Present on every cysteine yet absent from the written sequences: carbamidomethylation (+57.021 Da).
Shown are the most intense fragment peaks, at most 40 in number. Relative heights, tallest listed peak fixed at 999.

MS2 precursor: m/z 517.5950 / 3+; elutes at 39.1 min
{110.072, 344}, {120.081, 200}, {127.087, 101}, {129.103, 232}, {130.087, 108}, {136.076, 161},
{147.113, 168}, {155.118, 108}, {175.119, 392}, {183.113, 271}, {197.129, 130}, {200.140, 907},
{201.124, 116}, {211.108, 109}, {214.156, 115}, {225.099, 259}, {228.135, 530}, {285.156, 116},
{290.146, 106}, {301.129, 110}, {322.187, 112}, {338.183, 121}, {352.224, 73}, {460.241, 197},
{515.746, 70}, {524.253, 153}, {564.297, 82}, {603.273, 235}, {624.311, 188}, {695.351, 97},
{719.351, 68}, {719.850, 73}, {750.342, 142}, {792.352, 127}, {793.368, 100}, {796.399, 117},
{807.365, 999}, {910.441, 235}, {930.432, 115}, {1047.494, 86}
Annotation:
y1 +R 175.119
y2 +F 322.187
y5 +SNT 624.311
y6 +A 695.351
y7 +T 796.399
y8 +N 910.441
y9 +H 1047.494
y9^2 524.253
y12^2 +NIY 719.351
b2 +IN 228.135
y9-17^2 515.746
b2-17 211.108
a2 200.140
int. YH 301.129
imm. H 110.072
imm. F 120.081
imm. Y 136.076
y12^2 M+1 719.850
Peptide matches:
#1 INIYHNTASNTFR (confidence 0.99)
Elemental formula: C68H103N21O21 | Calculated monoisotopic mass: 1549.7637 Da | Error: -0.4 ppm | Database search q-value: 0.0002 | Precursor neutral mass: 1549.763 Da

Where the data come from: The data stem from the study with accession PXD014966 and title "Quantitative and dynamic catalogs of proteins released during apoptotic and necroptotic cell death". The biological source of the sample is Homo sapiens. Conditions of this sample: time: 1 h; method: label-free. Enzyme used for proteolysis: trypsin. Fragmentation = HCD.